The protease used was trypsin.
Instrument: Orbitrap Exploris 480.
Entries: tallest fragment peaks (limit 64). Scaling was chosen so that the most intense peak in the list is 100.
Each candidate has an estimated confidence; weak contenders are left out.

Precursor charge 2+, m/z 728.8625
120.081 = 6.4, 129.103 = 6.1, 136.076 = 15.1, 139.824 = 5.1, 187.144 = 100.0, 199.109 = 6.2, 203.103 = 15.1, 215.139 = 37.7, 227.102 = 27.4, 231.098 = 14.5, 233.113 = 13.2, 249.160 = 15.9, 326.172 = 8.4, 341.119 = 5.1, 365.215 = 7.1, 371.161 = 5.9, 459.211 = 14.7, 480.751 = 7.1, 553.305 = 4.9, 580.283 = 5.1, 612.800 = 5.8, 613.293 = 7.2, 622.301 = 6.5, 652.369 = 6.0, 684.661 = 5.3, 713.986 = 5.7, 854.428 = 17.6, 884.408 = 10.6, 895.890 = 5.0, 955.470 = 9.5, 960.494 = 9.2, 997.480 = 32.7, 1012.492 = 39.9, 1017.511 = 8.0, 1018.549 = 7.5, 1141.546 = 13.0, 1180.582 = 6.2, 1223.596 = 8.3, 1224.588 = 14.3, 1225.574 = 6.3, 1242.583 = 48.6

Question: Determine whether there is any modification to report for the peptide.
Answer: None.

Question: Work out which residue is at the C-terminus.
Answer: Lysine, written K.

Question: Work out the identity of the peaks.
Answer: 365.215 is y3, 553.305 is y5, 652.369 is y6, 854.428 is y8, 955.470 is y9, 1012.492 is y10, 1141.546 is y11, 1242.583 is y12, 215.139 is b2, 129.103 is y1-H2O, 1224.588 is y12-H2O, 1225.574 is y12-NH3, 612.800 is y12-H2O++, 613.293 is y12-NH3++, 187.144 is a2, 203.103 is internal TE-CO, 231.098 is internal TE, 120.081 is imm(F)

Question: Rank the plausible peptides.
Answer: TITEGTSDVTSFAK - secure, 99%

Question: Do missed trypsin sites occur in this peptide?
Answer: No missed cleavages.

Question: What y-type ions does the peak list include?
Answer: y3, y5, y6, y8, y9, y10, y11 and y12.